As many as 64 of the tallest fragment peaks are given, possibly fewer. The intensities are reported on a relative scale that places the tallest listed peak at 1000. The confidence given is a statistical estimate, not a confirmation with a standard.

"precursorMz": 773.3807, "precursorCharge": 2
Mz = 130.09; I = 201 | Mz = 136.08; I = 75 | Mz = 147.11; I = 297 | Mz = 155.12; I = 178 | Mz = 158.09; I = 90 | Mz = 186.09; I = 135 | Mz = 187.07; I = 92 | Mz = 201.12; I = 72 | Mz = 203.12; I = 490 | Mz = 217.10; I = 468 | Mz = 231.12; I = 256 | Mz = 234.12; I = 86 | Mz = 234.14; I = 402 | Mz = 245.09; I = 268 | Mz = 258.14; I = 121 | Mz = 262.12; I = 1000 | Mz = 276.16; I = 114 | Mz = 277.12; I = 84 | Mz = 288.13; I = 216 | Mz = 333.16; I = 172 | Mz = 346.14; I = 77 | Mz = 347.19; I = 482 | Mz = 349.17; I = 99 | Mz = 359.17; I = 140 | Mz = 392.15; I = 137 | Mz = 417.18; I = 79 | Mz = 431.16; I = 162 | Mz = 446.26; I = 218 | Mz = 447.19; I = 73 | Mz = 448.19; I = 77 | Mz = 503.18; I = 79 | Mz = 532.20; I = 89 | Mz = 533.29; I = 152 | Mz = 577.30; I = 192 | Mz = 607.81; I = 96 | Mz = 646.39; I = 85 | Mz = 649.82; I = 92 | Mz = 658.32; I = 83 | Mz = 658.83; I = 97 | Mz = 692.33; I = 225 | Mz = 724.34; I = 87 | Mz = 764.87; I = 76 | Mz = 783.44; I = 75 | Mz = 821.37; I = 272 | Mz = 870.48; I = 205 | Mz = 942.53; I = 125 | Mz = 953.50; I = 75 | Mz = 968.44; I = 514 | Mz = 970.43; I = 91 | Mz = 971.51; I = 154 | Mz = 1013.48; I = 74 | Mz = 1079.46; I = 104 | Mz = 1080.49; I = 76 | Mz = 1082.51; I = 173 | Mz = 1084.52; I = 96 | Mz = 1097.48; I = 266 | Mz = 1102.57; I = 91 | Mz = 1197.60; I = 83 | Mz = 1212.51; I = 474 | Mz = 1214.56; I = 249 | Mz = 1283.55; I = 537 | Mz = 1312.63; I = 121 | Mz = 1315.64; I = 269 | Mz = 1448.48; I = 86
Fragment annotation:
147.11,y1 +K
234.14,y2 +S
349.17,y3 +D
533.29,y5 +AL
646.39,y6 +L
783.44,y7 +H
870.48,y8 +S
971.51,y9 +T
607.81,y11++ +DQ
1315.64,y12 +T
658.32,y12++
231.12,b2 +VM
447.19,b4 +TD
1013.48,b9
1084.52,b10 +A
1197.60,b11 +L
1312.63,b12 +D
130.09,y1-NH3
953.50,y9-H2O
649.82,y12-NH3++
203.12,a2
764.87,precursor-NH3++
658.83,y12++ isotope
First choice: VMTDQTSHLALDSK, probability 0.99
Modifications: none
Molecular formula: C64H108N18O24S
Calculated monoisotopic mass: 1544.7505 Da
Precursor mass error: -2.3 ppm
Share of listed intensity explained: 31%
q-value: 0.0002
Specificity: one end was not made by the enzyme
Residues whose order the peaks leave open: V1-M2

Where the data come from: Biological source: Homo sapiens. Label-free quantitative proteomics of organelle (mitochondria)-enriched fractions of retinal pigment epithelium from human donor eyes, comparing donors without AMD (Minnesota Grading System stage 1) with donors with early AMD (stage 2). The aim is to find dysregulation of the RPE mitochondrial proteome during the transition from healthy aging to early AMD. Sample conditions: material: retinal pigment epithelium, organelle-enriched fraction; clinical group: early AMD (Minnesota Grading System stage 2). Digest: trypsin. Data acquired on Orbitrap Fusion Lumos.